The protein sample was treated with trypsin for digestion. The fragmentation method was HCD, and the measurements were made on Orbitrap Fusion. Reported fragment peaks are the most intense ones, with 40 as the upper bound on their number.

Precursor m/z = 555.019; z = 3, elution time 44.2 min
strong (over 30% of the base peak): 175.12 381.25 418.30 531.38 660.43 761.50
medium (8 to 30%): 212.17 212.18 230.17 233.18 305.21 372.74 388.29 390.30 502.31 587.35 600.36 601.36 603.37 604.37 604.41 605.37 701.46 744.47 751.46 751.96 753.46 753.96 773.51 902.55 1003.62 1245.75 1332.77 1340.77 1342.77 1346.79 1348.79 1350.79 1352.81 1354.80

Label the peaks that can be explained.
381.25 -> y4++, 660.43 -> b3, 418.30 -> b1, 175.12 -> y1, 761.50 -> y4, 531.38 -> b2, 390.30 -> a1, 305.21 -> whole tag, 902.55 -> b5, 744.47 -> y4-NH3, 773.51 -> b4, 502.31 -> y6++, 1245.75 -> y8, 372.74 -> y4-NH3++, 1003.62 -> y6

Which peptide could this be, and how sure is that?
  (+304.21)-LLEIEPGK(+304.21)R (99%)

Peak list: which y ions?
y1, y4, y6 and y8.

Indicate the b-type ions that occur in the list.
b1, b2, b3, b4 and b5.